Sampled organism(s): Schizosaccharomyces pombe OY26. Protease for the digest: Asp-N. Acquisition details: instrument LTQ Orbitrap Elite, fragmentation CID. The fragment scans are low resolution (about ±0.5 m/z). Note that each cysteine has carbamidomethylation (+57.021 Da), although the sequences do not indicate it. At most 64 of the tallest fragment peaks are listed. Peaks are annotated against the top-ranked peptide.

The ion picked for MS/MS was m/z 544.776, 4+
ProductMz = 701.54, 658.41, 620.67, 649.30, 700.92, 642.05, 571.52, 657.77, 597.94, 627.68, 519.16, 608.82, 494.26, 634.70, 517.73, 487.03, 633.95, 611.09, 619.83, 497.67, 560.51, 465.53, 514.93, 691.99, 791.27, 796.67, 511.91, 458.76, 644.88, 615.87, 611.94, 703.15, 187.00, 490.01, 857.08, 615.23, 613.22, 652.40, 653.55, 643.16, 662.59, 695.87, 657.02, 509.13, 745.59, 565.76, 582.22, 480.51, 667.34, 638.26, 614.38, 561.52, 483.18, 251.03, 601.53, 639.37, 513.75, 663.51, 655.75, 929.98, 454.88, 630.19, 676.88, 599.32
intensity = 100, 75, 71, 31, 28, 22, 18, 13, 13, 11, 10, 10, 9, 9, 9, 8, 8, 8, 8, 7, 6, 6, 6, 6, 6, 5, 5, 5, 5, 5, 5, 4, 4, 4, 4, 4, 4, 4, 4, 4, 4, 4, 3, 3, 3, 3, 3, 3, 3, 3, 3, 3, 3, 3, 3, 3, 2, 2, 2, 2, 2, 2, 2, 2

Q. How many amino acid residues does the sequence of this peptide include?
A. Number of residues: 17.

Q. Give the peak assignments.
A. 483.18 -> b4, 611.09 -> b5, 571.52 -> b13^3, 929.98 -> b14^2, 620.67 -> b14^3, 658.41 -> b15^3

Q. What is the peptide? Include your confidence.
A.
1) DYGFKYRRFLPHMFLEG: high, 99%

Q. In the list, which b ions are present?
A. b4, b5, b13, b14 and b15.